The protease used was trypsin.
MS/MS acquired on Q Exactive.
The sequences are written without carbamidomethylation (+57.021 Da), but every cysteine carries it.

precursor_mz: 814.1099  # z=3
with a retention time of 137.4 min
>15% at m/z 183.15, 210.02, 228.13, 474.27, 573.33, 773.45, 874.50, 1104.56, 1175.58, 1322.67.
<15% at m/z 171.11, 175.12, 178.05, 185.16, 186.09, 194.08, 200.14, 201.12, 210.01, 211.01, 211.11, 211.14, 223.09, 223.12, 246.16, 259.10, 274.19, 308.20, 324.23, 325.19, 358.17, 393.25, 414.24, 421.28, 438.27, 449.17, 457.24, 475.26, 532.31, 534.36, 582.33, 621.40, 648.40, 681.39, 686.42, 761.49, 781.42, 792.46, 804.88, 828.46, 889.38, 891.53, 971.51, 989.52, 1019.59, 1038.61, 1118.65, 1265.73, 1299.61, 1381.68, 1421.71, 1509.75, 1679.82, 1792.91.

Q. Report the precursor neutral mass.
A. Using (m/z − 1.00728) × 3, the mass is 2439.308 Da.

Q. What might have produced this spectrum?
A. VQPLPLLSGNVFADDTSLVPTTR, 0.99

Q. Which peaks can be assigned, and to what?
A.
y1	175.12
internal-PL-CO	183.15
a2	200.14
internal-LS	201.12
b2-NH3	211.11
internal-PL	211.14
b2	228.13
internal-SGN	259.10
internal-PLP	308.20
internal-LPL	324.23
b3	325.19
internal-SGNV	358.17
internal-PLPL	421.28
b4	438.27
internal-FADD	449.17
y4-NH3	457.24
y4	474.27
internal-PLPLL	534.36
y5	573.33
b6	648.40
y6	686.42
b7	761.49
y7	773.45
y8	874.50
y9-H2O	971.51
y9	989.52
b10	1019.59
y10	1104.56
b11	1118.65
y11	1175.58
b12	1265.73
y12	1322.67
y13	1421.71
y16	1679.82
y17	1792.91

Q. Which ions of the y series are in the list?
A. y1, y4, y5, y6, y7, y8, y9, y10, y11, y12, y13, y16 and y17.